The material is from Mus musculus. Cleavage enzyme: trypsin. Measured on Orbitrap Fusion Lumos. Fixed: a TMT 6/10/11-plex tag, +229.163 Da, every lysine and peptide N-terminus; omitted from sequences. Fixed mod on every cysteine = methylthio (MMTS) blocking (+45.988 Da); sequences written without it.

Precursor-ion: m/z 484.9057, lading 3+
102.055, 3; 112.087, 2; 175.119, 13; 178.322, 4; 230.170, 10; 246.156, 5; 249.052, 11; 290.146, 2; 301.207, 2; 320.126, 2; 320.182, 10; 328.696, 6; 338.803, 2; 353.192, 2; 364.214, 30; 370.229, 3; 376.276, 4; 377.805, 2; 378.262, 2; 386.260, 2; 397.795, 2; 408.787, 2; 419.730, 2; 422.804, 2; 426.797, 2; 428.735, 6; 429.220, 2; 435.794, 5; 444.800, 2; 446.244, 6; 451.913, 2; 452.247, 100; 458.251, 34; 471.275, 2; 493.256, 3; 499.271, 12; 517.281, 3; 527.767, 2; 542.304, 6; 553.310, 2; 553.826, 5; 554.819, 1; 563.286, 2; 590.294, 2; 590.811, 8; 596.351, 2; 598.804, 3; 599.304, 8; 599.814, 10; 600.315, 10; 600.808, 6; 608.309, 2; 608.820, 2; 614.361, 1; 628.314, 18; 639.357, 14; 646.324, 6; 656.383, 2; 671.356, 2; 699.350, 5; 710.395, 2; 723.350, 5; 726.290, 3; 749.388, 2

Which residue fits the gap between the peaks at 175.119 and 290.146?
The gap is 115.027, which matches aspartate (D), residue mass 115.027.

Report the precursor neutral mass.
1451.695 Da, found by subtracting 1.00728 from the m/z and multiplying the difference by 3.

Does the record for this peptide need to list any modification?
Yes, phosphorylation on S2.

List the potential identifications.
AS[Phospho]EEAPLRDR (0.99)

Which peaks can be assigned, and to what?
102.055 -> Imm-E, 112.087 -> Imm-R-NH3, 175.119 -> y1, 230.170 -> tag ion, 290.146 -> y2, 301.207 -> b1, 320.182 -> y5-NH3 2+, 328.696 -> y5 2+, 364.214 -> y6 2+, 370.229 -> b2-H3PO4, 419.730 -> y7-H2O 2+, 428.735 -> y7 2+, 429.220 -> y3-NH3, 446.244 -> y3, 452.247 -> precursor-H3PO4 3+, 493.256 -> y8 2+, 499.271 -> b3-H3PO4, 527.767 -> y9-H3PO4 2+, 542.304 -> y4-NH3, 590.811 -> b9-H3PO4 2+, 628.314 -> b4-H3PO4, 639.357 -> y5-NH3, 656.383 -> y5, 699.350 -> b5-H3PO4, 710.395 -> y6-NH3, 726.290 -> b4

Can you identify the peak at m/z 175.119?
Ion: y1. m/z: 175.119. Corresponds to the last residue (R), charge 1+.